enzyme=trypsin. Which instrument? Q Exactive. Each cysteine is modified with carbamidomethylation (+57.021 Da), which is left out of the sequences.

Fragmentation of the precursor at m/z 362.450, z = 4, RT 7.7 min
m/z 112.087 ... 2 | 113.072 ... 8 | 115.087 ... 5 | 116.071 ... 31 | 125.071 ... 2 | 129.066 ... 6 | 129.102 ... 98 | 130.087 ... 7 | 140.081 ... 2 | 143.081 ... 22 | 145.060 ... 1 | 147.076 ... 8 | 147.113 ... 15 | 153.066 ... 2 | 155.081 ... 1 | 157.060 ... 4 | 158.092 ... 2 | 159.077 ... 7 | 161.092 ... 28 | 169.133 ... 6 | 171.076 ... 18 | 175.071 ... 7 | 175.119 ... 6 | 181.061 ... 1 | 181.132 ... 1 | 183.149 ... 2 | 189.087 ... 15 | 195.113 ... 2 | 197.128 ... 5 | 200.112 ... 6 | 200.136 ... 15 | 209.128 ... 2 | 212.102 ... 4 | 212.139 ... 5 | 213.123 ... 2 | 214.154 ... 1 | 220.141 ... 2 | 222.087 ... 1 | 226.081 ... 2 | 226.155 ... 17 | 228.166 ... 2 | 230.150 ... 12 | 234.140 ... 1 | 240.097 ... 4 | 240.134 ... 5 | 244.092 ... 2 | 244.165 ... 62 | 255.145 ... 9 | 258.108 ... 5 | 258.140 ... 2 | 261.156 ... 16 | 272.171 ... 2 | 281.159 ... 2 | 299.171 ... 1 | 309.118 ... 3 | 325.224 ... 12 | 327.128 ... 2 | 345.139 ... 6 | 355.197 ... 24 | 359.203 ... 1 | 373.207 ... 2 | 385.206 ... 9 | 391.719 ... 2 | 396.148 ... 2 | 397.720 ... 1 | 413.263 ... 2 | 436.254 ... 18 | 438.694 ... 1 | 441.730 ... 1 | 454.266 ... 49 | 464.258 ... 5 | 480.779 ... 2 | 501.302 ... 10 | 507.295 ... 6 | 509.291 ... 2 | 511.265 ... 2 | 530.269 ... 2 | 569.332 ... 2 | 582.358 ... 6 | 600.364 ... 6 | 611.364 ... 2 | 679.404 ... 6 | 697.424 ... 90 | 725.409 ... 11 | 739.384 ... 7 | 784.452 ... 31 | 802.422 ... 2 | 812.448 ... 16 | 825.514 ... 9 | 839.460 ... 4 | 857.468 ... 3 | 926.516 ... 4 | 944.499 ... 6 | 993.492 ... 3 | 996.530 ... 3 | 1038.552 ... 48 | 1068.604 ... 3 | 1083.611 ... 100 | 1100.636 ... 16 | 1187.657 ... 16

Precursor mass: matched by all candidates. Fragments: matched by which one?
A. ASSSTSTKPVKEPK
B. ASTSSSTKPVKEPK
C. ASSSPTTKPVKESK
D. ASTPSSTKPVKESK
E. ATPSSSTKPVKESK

ASTSSSTKPVKEPK, option B.

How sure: 0.99
Identified fragments: 147.11 (y1); 244.17 (y2); 373.21 (y3); 501.30 (y4); 600.36 (y5); 697.42 (y6); 825.51 (y7); 413.26 (y7++); 507.30 (y9++); 1100.64 (y10); 1187.66 (y11); 159.08 (b2); 129.10 (y1-H2O); 130.09 (y1-NH3); 226.16 (y2-H2O); 355.20 (y3-H2O); 582.36 (y5-H2O); 679.40 (y6-H2O); 1083.61 (y10-NH3); 325.22 (KPV internal); 454.27 (PVKE internal)